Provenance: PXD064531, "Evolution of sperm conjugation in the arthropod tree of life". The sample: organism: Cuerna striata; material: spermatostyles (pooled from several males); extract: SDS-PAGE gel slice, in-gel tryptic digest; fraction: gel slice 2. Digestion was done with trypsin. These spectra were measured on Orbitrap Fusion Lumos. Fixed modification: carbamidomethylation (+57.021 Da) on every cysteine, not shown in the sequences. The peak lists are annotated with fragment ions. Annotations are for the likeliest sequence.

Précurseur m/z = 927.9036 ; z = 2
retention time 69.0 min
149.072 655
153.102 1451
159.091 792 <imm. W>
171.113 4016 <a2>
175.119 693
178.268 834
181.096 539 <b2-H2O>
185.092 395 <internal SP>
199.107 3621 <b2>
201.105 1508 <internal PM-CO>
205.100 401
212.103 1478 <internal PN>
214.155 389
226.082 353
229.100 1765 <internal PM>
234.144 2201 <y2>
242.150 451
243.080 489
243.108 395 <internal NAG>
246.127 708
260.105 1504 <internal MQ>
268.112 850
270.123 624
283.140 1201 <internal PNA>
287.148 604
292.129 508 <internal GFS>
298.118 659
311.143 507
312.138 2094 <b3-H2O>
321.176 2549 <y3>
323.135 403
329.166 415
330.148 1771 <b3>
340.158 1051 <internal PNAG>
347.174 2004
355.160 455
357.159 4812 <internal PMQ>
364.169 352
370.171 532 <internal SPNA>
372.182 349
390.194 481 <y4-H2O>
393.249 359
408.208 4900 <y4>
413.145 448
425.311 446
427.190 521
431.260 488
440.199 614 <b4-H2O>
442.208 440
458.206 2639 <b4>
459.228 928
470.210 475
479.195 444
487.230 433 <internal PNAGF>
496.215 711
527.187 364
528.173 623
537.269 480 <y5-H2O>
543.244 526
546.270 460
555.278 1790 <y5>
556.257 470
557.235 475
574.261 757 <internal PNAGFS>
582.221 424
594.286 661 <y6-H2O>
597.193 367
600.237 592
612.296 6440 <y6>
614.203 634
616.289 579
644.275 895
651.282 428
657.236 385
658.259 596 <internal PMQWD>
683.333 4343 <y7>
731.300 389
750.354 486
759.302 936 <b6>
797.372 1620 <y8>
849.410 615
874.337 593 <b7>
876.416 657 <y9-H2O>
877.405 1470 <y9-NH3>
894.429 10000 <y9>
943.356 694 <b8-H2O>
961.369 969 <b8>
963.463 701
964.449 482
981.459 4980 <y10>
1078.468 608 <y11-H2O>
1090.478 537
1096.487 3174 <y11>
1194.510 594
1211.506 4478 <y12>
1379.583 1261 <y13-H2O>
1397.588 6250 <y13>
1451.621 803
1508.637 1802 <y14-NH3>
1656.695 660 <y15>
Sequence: TPMQWDDSPNAGFSSSK (prob. 0.99)
Chemical formula: C79H115N21O29S
Calculated monoisotopic mass: 1853.7890 Da
Precursor error: +2.0 ppm
Explained intensity: 76%
Bond coverage: 14 of 16
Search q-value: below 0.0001
Protein match: alpha-glucosidase (g.27198, A0A1B6EIG7)
Protein positions: 421-437
Measured neutral mass: 1853.793 Da
Stretches of unproven order: T1-P2, S16-K17